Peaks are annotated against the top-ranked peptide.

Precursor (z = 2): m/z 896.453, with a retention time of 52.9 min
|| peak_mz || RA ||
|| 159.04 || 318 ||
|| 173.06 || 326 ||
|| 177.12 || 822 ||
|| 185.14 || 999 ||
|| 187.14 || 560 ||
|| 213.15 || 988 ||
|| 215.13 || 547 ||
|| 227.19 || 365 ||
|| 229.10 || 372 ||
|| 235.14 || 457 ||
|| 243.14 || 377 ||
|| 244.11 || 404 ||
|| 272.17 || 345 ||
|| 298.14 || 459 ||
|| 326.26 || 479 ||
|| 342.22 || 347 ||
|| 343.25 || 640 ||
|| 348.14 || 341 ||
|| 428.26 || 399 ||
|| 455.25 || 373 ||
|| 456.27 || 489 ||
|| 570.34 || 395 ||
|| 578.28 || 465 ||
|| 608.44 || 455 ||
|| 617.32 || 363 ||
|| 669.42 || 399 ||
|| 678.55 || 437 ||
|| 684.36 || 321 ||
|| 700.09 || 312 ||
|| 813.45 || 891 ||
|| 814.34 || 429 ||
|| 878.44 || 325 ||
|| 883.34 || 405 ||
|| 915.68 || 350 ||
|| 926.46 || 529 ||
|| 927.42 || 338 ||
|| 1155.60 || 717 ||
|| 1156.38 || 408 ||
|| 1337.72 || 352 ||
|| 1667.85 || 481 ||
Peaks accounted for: y2 +TG 177.12, y13 1337.72, b2 +IV 213.15, b3 +L 326.26, b4 +E 455.25, b5 +D 570.34, b8 +DGA 813.45, b9 +L 926.46, b11 +ND 1155.60, a2 185.14, a3 298.14, b8 isotope 814.34, b9 isotope 927.42
Peptide: IVLEDDGALNDLSFLTG (confidence 0.99)
Theoretical neutral mass: 1790.8938 Da; Matched intensity: 41%; Backbone bonds with an ion: 8 of 16; Protein's organism: Ruminiclostridium cellulolyticum; Cleavage: one end was not made by the enzyme

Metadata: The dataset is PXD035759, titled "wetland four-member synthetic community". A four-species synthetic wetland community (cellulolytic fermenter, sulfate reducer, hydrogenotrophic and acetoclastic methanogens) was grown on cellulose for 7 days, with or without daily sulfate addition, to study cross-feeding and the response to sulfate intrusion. Conditions of this sample: organism: Ruminiclostridium cellulolyticum + Desulfovibrio vulgaris + Methanospirillum hungatei + Methanosaeta concilii; strain: H10 + Hildenborough + JF-1 + GP6; material: cells (quad-culture cell pellet); medium: modified VM medium with 10 g/L cellulose. The proteins underwent trypsin digestion. These are HCD spectra acquired on LTQ Orbitrap Elite. Fragment masses are of low resolution, good to about 0.5 m/z.